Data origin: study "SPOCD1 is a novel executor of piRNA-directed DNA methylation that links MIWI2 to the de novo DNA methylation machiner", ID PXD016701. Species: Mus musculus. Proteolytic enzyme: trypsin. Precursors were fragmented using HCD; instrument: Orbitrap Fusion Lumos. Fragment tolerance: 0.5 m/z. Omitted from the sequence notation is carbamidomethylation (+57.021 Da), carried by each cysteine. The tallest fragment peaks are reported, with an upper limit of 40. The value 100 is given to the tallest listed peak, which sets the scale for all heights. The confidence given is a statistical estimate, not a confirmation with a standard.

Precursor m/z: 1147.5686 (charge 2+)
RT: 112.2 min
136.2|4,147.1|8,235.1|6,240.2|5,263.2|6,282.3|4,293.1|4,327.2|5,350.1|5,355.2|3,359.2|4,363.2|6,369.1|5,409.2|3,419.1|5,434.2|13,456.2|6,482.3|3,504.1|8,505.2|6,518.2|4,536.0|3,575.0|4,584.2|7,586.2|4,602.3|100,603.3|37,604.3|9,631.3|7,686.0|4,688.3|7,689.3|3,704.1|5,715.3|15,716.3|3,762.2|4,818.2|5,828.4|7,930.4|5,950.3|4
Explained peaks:
| m/z | ion |
|---|---|
| 136.2 | immonium Y |
| 147.1 | y1+ |
| 235.1 | a2+ |
| 263.2 | b2+ |
| 363.2 | y3+ |
| 434.2 | y4+ |
| 518.2 | b5-H2O+ |
| 584.2 | y6-H2O+ |
| 602.3 | y6+ |
| 603.3 | y6+ 13C |
| 631.3 | b6-H2O+ |
| 715.3 | y7+ |
| 716.3 | y7+ 13C |
| 762.2 | b7+ |
| 828.4 | y8+ |
Assignment: VYEGSILEADCDILIPAASEK isolated at M+1
Assignment confidence: 0.90
Molecular formula: C100H161N23O36S
Share of listed intensity explained: 66%
Backbone bonds with an ion: 8 of 20
Stretches of unproven order: V1-Y2, E3-L7, E8-I13, P16-A17, S19-E20